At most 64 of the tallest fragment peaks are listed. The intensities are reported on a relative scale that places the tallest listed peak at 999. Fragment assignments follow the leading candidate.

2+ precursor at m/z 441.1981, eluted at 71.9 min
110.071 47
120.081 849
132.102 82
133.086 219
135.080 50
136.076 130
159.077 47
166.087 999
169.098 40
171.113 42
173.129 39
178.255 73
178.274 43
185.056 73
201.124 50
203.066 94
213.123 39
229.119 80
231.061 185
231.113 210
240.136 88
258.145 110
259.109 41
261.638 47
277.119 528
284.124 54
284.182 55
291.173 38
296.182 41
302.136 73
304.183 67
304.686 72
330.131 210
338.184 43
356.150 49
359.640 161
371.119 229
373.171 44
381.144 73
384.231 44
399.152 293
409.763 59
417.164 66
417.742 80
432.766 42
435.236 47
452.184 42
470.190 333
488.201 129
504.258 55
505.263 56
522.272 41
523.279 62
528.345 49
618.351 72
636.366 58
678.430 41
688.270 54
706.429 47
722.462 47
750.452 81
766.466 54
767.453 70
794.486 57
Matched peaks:
* 166.087 = y1
* 231.061 = b2
* 330.131 = b3
* 417.164 = b4
* 488.201 = b5
* 277.119 = y2-H2O
* 399.152 = b4-H2O
* 470.190 = b5-H2O
* 203.066 = a2
* 302.136 = a3
* 159.077 = int SA
* 171.113 = int AV
* 201.124 = int VE-CO
* 229.119 = int VE
* 240.136 = int VSA-H2O
* 258.145 = int VSA
* 373.171 = int DVSA
* 120.081 = imm(F)
Proposed peptide: DDVSAVEF
Certainty: 0.95
PTMs: none
Theoretical neutral mass: 880.3814 Da
Intensity explained: 57%
Backbone bonds with an ion: 5 of 7
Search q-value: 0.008
Order not shown by the fragments: V6-E7

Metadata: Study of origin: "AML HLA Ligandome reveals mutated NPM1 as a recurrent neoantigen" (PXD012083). Species of origin: Homo sapiens. Conditions of this sample: clinical group: acute myeloid leukemia; extract: HLA-bound peptides (immunoprecipitation). The samples were not digested with a protease. Fragmentation | HCD.